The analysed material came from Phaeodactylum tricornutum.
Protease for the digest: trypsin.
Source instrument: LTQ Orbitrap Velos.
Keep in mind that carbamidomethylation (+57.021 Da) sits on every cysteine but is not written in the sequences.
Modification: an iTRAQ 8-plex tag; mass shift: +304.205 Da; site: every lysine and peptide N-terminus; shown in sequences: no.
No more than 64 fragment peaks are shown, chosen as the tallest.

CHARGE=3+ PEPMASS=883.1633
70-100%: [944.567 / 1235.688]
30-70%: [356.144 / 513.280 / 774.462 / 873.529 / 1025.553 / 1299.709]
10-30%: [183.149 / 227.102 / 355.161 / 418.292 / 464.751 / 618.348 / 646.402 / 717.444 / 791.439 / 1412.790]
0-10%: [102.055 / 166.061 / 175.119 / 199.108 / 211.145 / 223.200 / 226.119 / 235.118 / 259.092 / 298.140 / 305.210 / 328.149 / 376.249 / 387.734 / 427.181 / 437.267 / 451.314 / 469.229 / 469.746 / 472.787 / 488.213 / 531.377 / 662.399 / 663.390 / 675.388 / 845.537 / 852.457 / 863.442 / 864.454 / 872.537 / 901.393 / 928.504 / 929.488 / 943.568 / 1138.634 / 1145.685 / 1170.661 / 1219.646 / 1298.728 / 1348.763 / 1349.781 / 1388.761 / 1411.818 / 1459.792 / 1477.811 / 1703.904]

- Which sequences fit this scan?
  LLDAGVAPQ(+0.98)EIPLPHEFLINR [98%]

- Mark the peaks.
  - y(1), 175.119
- y(5), 662.399
- y(6), 791.439
- y(7), 928.504
- y(7)²⁺, 464.751
- y(8), 1025.553
- y(8)²⁺, 513.280
- y(9), 1138.634
- y(10), 1235.688
- y(10)²⁺, 618.348
- y(11), 1348.763
- y(12), 1477.811
- y(14), 1703.904
- y(14)²⁺, 852.457
- b(1), 418.292
- b(2), 531.377
- b(3), 646.402
- b(4), 717.444
- b(5), 774.462
- b(6), 873.529
- b(7), 944.567
- b(9), 1170.661
- b(10), 1299.709
- b(11), 1412.790
- y(12)-H2O, 1459.792
- a(6), 845.537
- internal IP-CO, 183.149
- internal PQ(+0.98)-CO, 199.108
- internal IP, 211.145
- internal PQ(+0.98), 227.102
- internal PH, 235.118
- internal Q(+0.98)E, 259.092
- internal APQ(+0.98), 298.140
- internal PQ(+0.98)E, 356.144
- internal APQ(+0.98)E, 427.181
- internal PQ(+0.98)EI, 469.229
- immonium E, 102.055
- whole tag, 305.210

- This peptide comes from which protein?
  Photosystem I P700 chlorophyll a apoprotein A1 (psaA, A0T0L9), residues 227 to 247.

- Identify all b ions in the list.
  b1, b2, b3, b4, b5, b6, b7, b9, b10 and b11.

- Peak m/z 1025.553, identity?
  The identity of the m/z 1025.553 peak is y(8): the last 8 residues (PHEFLINR), charge 1+.

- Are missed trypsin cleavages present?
  It has none.